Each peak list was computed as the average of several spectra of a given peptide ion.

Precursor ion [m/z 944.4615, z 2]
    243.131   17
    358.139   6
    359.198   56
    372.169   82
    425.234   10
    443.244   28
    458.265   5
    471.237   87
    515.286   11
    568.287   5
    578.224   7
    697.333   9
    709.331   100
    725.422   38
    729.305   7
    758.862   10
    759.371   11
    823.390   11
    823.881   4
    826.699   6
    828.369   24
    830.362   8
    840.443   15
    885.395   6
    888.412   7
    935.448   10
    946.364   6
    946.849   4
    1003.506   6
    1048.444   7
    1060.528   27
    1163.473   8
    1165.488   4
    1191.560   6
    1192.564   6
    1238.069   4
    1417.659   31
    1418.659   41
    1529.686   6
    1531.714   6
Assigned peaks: 243.131 [b2]; 358.139 [internal PEM]; 359.198 [y3]; 372.169 [b3]; 443.244 [a4]; 458.265 [y4]; 471.237 [b4]; 515.286 [y5]; 568.287 [b5]; 578.224 [internal PEMGY]; 697.333 [b6]; 709.331 [y13++]; 725.422 [y7]; 758.862 [y14++]; 759.371 [y14++ M+1]; 823.390 [y15++]; 823.881 [y15++ M+1]; 828.369 [b7]; 840.443 [y8]; 885.395 [b8]; 935.448 [precursor-H2O++]; 1003.506 [y9]; 1048.444 [b9]; 1060.528 [y10]; 1163.473 [b10]; 1191.560 [y11]; 1192.564 [y11 M+1]; 1417.659 [y13]; 1418.659 [y13 M+1]; 1529.686 [b14]
Top hit: LEEVPEMGYN[+0.9840]PLGVPSR
Assignment confidence: near certain, 99%
PTMs: deamidation on N10
Theoretical neutral mass: 1886.9084 Da
Explained intensity: 92%

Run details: Organism: Zea mays. Fragmentation mode: CID.